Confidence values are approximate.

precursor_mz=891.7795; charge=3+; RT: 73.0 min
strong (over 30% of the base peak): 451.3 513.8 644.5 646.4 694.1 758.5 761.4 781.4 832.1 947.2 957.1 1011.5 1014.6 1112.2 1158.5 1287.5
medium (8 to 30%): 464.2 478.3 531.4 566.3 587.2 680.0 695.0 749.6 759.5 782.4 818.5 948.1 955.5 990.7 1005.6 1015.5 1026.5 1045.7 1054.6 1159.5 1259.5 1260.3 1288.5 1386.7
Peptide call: [TMTpro]-ILN[Deamidated]N[Deamidated]GHAFNVEFDDSQDK[TMTpro] 98%
PTMs: a TMTpro tag on the N-terminus, deamidation on N3, deamidation on N4 and a TMTpro tag on K18
Theoretical neutral mass: 2672.3215 Da
Error: -1.8 ppm
Bond coverage: 15 of 17
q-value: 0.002
Taxon: Homo sapiens
Observed mass: 2672.317 Da
Peak assignments: 451.3 y1 +K[TMTpro], 566.3 y2 +D, 781.4 y4 +SQ, 1011.5 y6 +DD, 1158.5 y7 +F, 1287.5 y8 +E, 957.1 y14++, 1014.6 y15++ +N[Deamidated], 531.4 b2 +[TMTpro]-IL, 646.4 b3 +N[Deamidated], 761.4 b4 +N[Deamidated], 818.5 b5 +G, 955.5 b6 +H, 478.3 b6++, 1026.5 b7 +A, 513.8 b7++, 587.2 b8++ +F, 644.5 b9++ +N, 758.5 b11++ +VE, 832.1 b12++ +F, 947.2 b14++ +DD, 990.7 b15++ +S, 1054.6 b16++ +Q, 1112.2 b17++ +D, 1005.6 y15-H2O++, 749.6 b11-H2O++, 1045.7 b16-H2O++, 694.1 b10++ or y9++, 1386.7 y9 or b10, 782.4 y4 13C, 1159.5 y7 13C, 1288.5 y8 13C

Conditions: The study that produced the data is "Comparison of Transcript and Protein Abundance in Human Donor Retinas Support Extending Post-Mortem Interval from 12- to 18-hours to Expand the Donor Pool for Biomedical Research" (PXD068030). Taxon: Homo sapiens. The study tested whether extending the post-mortem interval from 12 to 18 hours changes transcript and protein abundance in human donor retinas. Paired eyes from 7 donors were used: the right eye retina was preserved at 12 hours and the left eye at 18 hours. Proteins were measured by TMTpro 16-plex quantitative proteomics, with all samples in one multiplex split into high-pH fractions. Sample conditions: material: retina (macular punch inferior to fovea); mixed in multiplex: post-mortem interval 12 h and 18 h, 7 donors; fraction: high pH fraction 22% acetonitrile. The peptides come from proteins digested with trypsin. Setup: Orbitrap Eclipse, CID. MS2 resolution: low (0.5 m/z tolerance).